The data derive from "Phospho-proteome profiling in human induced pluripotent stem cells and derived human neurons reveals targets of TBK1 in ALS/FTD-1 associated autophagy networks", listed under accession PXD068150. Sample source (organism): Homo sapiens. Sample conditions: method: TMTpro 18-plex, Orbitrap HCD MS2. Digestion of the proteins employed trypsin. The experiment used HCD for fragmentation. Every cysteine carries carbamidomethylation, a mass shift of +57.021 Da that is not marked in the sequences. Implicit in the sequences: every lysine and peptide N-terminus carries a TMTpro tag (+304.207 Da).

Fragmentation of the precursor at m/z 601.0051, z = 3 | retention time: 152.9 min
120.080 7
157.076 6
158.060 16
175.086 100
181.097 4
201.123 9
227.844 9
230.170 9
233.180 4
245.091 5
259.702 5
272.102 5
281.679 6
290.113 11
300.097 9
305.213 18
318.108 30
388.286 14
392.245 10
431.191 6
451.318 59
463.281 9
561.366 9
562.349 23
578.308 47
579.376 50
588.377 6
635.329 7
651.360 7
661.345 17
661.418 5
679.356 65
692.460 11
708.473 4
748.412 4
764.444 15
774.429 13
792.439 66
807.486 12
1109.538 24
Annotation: [(792.439, "b5"), (679.356, "b4"), (451.318, "y1"), (579.376, "y2"), (578.308, "b3"), (318.108, "internal W(ox)D"), (1109.538, "b7"), (562.349, "y2-NH3"), (305.213, "cleaved tag"), (661.345, "b4-H2O"), (764.444, "a5"), (774.429, "b5-H2O"), (807.486, "y4"), (692.460, "y3"), (290.113, "internal W(ox)D-CO"), (392.245, "b1"), (463.281, "b2"), (561.366, "y2-H2O"), (651.360, "a4"), (431.191, "internal LW(ox)D"), (281.679, "y2-NH3 2+")]
Possible sequences:
  SADTLW(ox)DIQK, 90%
PTMs: oxidation on W6 | Elemental formula: C68[13C]14H131N15[15N]4O25 | Calculated mass: 1799.9915 Da | Precursor error: +1.1 ppm